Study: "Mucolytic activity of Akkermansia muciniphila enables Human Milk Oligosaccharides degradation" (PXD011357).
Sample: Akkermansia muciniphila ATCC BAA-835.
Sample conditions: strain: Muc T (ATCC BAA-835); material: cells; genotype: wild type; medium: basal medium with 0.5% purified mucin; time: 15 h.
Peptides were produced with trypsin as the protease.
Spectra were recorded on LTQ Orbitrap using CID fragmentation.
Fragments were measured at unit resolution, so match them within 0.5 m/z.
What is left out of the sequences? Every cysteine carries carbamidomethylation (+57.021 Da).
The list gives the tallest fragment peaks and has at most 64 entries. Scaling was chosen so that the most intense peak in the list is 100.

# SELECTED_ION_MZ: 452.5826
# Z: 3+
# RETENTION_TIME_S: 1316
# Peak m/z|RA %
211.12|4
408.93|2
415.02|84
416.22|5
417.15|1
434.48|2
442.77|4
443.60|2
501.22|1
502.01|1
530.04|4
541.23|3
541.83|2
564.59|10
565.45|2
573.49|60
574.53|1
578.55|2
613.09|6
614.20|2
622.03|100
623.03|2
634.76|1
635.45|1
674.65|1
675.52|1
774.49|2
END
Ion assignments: 530.04 y9^2, 573.49 y10^2 +S, 622.03 y11^2 +P, 415.02 y11^3, 211.12 b2 +IP, 564.59 y10-H2O^2
Candidates, best first:
1) IPSGPIQDKWSK (confidence 0.90)
Mods: none
Elemental formula: C62H98N16O18
Calculated monoisotopic mass: 1354.7245 Da
Error: +1.1 ppm
Intensity explained: 85%
Cleavages seen: 3 of 11
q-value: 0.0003
Protein match: succinate dehydrogenase (Amuc_0985, B2UQS9)
Residues the ladder does not order: G4-K12